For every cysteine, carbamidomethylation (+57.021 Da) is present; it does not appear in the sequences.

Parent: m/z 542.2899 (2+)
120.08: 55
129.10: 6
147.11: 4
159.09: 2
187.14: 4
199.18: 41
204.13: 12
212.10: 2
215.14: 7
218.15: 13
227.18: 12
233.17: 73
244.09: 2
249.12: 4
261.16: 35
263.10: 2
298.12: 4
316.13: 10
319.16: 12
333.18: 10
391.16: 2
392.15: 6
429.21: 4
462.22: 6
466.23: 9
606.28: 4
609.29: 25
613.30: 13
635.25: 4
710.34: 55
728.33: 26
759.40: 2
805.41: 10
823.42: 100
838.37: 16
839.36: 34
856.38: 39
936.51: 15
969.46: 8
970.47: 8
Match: FLLTFEDAK, 0.99
Theoretical neutral mass: 1082.5648 Da; Precursor error: +0.4 ppm; Cleavages seen: 8 of 8; Species: Trichoplusia ni; Neutral mass: 1082.565 Da
Peak identities: 147.11 = y(1), 218.15 = y(2), 333.18 = y(3), 462.22 = y(4), 609.29 = y(5), 710.34 = y(6), 823.42 = y(7), 936.51 = y(8), 261.16 = b(2), 129.10 = y(1)-H2O, 805.41 = y(7)-H2O, 233.17 = a(2), 187.14 = int. LT-CO, 199.18 = int. LL-CO, 215.14 = int. LT, 227.18 = int. LL, 249.12 = int. TF, 392.15 = int. FED, 120.08 = Imm-F

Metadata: Species in the dataset: Spodoptera frugiperda and Trichoplusia ni. The sample: strain: High Five; material: cells; extract: tryptic peptides, high pH reversed-phase prefractionated; method: MaxQuant Andromeda peak list, HCD FTMS. Digestion was done with trypsin. Multiply charged fragments may be listed at their singly charged m/z, since the data were charge-deconvoluted.